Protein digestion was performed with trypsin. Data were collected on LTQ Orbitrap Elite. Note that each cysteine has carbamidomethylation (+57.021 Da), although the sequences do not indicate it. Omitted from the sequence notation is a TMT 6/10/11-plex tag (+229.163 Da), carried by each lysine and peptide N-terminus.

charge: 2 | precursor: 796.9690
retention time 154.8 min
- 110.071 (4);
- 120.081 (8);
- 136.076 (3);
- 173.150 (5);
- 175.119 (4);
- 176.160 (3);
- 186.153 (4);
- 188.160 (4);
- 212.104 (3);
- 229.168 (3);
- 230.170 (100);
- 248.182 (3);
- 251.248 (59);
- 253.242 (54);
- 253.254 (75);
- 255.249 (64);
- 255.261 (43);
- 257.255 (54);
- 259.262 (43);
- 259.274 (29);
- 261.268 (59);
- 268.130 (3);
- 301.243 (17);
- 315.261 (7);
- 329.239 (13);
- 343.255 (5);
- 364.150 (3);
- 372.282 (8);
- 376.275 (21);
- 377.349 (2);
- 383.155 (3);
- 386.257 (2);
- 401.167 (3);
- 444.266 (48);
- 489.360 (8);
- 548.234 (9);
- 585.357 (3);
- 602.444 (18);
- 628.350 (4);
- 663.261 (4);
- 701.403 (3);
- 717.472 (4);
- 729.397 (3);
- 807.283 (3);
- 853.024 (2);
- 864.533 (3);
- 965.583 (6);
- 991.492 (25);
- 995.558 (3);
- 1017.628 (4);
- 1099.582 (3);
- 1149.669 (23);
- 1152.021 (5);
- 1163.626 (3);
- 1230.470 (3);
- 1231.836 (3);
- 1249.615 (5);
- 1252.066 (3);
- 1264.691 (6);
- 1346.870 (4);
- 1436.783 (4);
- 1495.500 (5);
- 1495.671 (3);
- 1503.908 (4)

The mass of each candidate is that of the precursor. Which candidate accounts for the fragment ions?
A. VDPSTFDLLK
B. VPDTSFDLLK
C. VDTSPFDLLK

A, i.e. VDPSTFDLLK.

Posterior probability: 99%
Fragment assignments:
120.081	imm(F)
230.170	cleaved tag
301.243	a1
329.239	b1
364.150	internal TFD
376.275	y1
401.167	internal DPST
444.266	b2
489.360	y2
548.234	internal PSTFD
602.444	y3
628.350	b4
701.403	a5
717.472	y4
729.397	b5
864.533	y5
965.583	y6
991.492	b7
1149.669	y8
1264.691	y9